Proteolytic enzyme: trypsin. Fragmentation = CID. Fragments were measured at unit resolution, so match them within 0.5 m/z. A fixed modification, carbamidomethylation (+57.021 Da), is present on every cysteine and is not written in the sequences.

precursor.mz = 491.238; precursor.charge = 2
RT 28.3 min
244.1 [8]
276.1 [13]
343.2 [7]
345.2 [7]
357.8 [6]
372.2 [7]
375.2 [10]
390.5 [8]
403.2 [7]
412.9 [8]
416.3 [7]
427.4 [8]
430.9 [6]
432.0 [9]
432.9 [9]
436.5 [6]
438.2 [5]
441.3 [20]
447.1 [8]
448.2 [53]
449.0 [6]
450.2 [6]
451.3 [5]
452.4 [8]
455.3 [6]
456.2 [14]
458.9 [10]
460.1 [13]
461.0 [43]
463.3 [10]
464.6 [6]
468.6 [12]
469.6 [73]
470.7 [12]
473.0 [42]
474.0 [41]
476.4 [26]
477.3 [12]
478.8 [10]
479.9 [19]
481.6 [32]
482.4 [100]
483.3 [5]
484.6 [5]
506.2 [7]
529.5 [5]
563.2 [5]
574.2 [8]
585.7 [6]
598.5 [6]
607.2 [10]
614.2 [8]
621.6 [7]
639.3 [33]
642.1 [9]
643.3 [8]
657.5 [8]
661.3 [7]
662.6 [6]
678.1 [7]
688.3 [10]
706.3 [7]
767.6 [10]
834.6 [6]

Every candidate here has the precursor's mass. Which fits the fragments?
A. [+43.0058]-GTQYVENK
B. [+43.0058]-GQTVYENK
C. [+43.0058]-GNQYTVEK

C, peptide [+43.0058]-GNQYTVEK.

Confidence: 85%
What each peak is:
276.1,y(2)
343.2,b(3)
375.2,y(3)
441.3,y(7)(2+)
476.4,y(4)
482.4,precursor-H2O(2+)
506.2,b(4)
607.2,b(5)
639.3,y(5)
688.3,b(6)-H2O
706.3,b(6)
767.6,y(6)